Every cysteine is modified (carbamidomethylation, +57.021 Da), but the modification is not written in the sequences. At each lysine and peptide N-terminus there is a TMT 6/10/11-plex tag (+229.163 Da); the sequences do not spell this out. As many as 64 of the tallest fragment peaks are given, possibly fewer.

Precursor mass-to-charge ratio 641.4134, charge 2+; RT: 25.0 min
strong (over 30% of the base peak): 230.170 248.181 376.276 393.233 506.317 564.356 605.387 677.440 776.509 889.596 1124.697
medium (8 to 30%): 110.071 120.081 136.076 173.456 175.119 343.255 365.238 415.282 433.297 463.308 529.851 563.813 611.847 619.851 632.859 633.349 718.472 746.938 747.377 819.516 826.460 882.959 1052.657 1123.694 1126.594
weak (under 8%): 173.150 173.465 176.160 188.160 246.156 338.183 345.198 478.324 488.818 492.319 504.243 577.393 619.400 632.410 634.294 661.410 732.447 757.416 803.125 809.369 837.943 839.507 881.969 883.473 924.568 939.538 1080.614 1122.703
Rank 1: YIVLTSK
Match probability: 99%
Modifications: only the fixed ones | Formula: C55[13C]8H106N10[15N]2O15 | Mass error: +1.0 ppm | Share of listed intensity explained: 50% | Backbone bonds with an ion: 6 of 6 | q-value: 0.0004 | Protein match: Plasma alpha-L-fucosidase (FUCA2, Q9BTY2) | Protein positions: 128-134 | Taxon: Homo sapiens
Peak assignments: y1 = 376.276; y2 = 463.308; y3 = 564.356; y4 = 677.440; y5 = 776.509; y6 = 889.596; b1 = 393.233; b2 = 506.317; b3 = 605.387; b4 = 718.472; b5 = 819.516; a1 = 365.238; a2 = 478.324; a3 = 577.393; parent-H2O^2 = 632.410; imm Y = 136.076; intact tag = 230.170

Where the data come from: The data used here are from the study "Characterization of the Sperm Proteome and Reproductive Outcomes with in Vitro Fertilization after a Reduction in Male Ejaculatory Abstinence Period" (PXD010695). The sample was obtained from Homo sapiens. Sample conditions: material: sperm from semen; clinical group: normal. Proteins were digested with trypsin. Instrument: Orbitrap Fusion; fragmentation: HCD.